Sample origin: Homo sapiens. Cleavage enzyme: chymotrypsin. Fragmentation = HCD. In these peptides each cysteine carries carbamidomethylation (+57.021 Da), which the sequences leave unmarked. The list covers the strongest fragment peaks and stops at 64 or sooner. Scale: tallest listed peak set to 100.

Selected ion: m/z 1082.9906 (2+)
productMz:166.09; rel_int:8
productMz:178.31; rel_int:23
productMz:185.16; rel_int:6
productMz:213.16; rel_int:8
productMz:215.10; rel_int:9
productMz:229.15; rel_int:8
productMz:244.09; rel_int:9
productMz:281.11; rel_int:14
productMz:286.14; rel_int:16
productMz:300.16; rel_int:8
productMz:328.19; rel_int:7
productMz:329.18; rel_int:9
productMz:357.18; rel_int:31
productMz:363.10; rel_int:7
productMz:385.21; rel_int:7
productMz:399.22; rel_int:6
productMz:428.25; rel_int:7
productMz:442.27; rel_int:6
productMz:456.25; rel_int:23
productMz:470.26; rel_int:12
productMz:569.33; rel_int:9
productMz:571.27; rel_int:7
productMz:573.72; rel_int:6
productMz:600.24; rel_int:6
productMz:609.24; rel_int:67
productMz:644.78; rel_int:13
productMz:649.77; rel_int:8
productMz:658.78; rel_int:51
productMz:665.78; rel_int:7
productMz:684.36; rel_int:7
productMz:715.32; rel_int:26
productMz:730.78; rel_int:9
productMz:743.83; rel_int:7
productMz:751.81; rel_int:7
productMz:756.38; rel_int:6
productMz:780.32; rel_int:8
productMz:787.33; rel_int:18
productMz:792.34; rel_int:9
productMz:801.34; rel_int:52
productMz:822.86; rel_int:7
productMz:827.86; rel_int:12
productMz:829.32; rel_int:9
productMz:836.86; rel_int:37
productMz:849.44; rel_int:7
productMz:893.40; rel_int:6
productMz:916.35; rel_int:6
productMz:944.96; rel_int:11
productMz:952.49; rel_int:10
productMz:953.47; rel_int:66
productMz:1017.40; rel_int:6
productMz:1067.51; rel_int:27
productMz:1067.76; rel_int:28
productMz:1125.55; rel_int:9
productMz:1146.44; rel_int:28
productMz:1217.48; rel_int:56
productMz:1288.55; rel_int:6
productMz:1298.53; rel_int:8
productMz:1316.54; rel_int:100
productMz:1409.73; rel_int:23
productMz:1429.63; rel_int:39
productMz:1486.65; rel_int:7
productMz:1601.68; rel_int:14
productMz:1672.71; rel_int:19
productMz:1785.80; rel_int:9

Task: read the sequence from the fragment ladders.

In neutral form, the 2+ precursor at m/z 1082.9906 has a mass of 2163.967 Da.

From a start of water plus a proton (19.018), the y ions read from the C-terminal end:
y1 166.09: +147.07 = F
y2 281.11: +115.02 = D
y ion 849.44: +568.33 = an unassigned stretch
Remaining mass between the last y ion and MH+: 1315.53 = an unassigned stretch

From a start of one proton (1.007), the b ions read from the N-terminal end:
b ion 363.10: +362.09 = an unassigned stretch
b ion 829.32: +466.22 = an unassigned stretch
b ion 916.35: +87.03 = S
b ion 1017.40: +101.05 = T
b ion 1146.44: +129.04 = E
b ion 1217.48: +71.04 = A
b ion 1316.54: +99.06 = V
b ion 1429.63: +113.09 = L/I
b ion 1486.65: +57.02 = G
b ion 1601.68: +115.03 = D
b ion 1672.71: +71.03 = A
b ion 1785.80: +113.09 = L/I
From the last b ion to the whole peptide (MH+ - H2O): 361.16 = an unassigned stretch

b 1785.80 plus y 281.11 differs from the neutral mass plus two protons by 99.07 = V

Result: {362.09}{466.22}STEAVLGDALVDF, incomplete where a mass is shown. Each L may be isoleucine.

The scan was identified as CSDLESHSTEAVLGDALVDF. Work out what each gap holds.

C[Carbamidomethyl]SD accounts for the 362.09 gap (calc. 362.090).
LESH accounts for the 466.22 gap (calc. 466.218).
Calculated mass 2163.963 Da; observed 2163.967 Da.

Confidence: 99%
Assignments: y1 +F = 166.09; y2 +D = 281.11; y8 = 849.44; b3 +CSD = 363.10; b7 = 829.32; b8 +S = 916.35; b9 +T = 1017.40; b10 +E = 1146.44; b10²⁺ = 573.72; b11 +A = 1217.48; b11²⁺ = 609.24; b12 +V = 1316.54; b12²⁺ = 658.78; b13 +L = 1429.63; b13²⁺ = 715.32; b14 +G = 1486.65; b14²⁺ = 743.83; b15 +D = 1601.68; b15²⁺ = 801.34; b16 +A = 1672.71; b16²⁺ = 836.86; b17 +L = 1785.80; b17²⁺ = 893.40; b11-H2O²⁺ = 600.24; b12-H2O = 1298.53; b12-H2O²⁺ = 649.77; b15-H2O²⁺ = 792.34; b16-H2O²⁺ = 827.86; a12 = 1288.55; internal-VL-CO = 185.16; internal-VL = 213.16; internal-VD = 215.10; internal-GDA = 244.09; internal-LGD = 286.14; internal-EAV = 300.16; internal-LVD = 328.19; internal-LGDA = 357.18; internal-VLGD = 385.21; internal-DALV = 399.22